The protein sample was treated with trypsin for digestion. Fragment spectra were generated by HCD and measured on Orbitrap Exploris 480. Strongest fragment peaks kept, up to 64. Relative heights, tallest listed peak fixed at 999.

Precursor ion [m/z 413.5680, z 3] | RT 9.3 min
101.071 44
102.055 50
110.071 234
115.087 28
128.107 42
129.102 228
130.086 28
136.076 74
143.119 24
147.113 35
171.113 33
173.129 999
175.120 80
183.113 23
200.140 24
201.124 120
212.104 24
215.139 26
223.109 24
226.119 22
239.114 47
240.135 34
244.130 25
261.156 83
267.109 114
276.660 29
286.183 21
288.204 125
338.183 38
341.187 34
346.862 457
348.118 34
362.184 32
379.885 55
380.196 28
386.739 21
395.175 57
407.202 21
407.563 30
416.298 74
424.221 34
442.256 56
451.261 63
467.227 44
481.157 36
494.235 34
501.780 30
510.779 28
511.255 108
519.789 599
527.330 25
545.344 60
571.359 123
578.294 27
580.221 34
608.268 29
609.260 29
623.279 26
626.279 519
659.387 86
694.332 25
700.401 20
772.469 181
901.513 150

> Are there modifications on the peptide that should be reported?
None to report.

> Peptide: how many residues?
10 residues.

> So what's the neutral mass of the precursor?
The calculation (m/z − 1.00728) × 3 returns 1237.682 Da.

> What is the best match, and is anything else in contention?
TVHEINEKIR [0.99]

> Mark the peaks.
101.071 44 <unassigned>
102.055 50 <immonium E>
110.071 234 <immonium H>
115.087 28 <unassigned>
128.107 42 <unassigned>
129.102 228 <unassigned>
130.086 28 <unassigned>
136.076 74 <unassigned>
143.119 24 <unassigned>
147.113 35 <unassigned>
171.113 33 <unassigned>
173.129 999 <a2+>
175.120 80 <y1+>
183.113 23 <b2-H2O+>
200.140 24 <y3-NH3++>
201.124 120 <b2+>
212.104 24 <unassigned>
215.139 26 <unassigned>
223.109 24 <unassigned>
226.119 22 <unassigned>
239.114 47 <int. HE-CO>
240.135 34 <unassigned>
244.130 25 <unassigned>
261.156 83 <unassigned>
267.109 114 <int. HE>
276.660 29 <unassigned>
286.183 21 <unassigned>
288.204 125 <y2+>
338.183 38 <b3+>
341.187 34 <unassigned>
346.862 457 <y8+++>
348.118 34 <unassigned>
362.184 32 <int. HEI-H2O>
379.885 55 <y9+++>
380.196 28 <int. HEI>
386.739 21 <y6++>
395.175 57 <unassigned>
407.202 21 <unassigned>
407.563 30 <precursor-H2O+++>
416.298 74 <y3+>
424.221 34 <unassigned>
442.256 56 <y7-H2O++>
451.261 63 <y7++>
467.227 44 <b4+>
481.157 36 <unassigned>
494.235 34 <int. HEIN>
501.780 30 <unassigned>
510.779 28 <y8-H2O++>
511.255 108 <unassigned>
519.789 599 <y8++>
527.330 25 <y4-H2O+>
545.344 60 <y4+>
571.359 123 <unassigned>
578.294 27 <unassigned>
580.221 34 <unassigned>
608.268 29 <unassigned>
609.260 29 <unassigned>
623.279 26 <unassigned>
626.279 519 <unassigned>
659.387 86 <y5+>
694.332 25 <unassigned>
700.401 20 <unassigned>
772.469 181 <y6+>
901.513 150 <y7+>